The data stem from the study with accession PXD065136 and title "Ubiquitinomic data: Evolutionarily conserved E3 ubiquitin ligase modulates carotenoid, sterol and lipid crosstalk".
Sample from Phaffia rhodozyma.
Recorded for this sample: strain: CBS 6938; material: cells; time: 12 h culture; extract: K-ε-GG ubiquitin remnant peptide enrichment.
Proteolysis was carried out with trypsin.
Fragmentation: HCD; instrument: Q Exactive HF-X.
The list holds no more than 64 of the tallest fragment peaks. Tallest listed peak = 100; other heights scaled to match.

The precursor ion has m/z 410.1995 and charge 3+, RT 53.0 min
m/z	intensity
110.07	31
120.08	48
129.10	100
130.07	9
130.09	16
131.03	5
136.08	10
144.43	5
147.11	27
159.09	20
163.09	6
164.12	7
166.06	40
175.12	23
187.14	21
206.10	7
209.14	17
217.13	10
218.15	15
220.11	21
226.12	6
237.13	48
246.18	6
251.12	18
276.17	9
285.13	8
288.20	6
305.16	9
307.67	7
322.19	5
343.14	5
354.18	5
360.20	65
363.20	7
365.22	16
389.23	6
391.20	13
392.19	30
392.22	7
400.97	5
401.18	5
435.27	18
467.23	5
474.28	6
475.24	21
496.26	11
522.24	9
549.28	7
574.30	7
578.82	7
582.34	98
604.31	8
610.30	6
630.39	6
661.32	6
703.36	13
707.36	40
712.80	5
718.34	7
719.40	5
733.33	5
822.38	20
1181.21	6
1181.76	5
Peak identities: y1 147.11; y2 218.15; y3 365.22; y4 496.26; y5 610.30; y6 707.36; y6^2 354.18; y7 822.38; y9^2 549.28; b4 522.24; b6 733.33; y1-H2O 129.10; y1-NH3 130.09; y8-NH3^2 467.23; a2 251.12; int PNM 343.14; int FKD 391.20; immonium F 120.08
Peptide: MFKDPNMFAK
Confidence: 99%
Could also be: n/a
Formula: C56H85N13O14S2 | Cleavages seen: 8 of 9 | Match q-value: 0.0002 | Source protein: Molecular co-chaperone STI1 (A0A0F7SZ19) | Residues: 133-142 | Observed mass: 1227.577 Da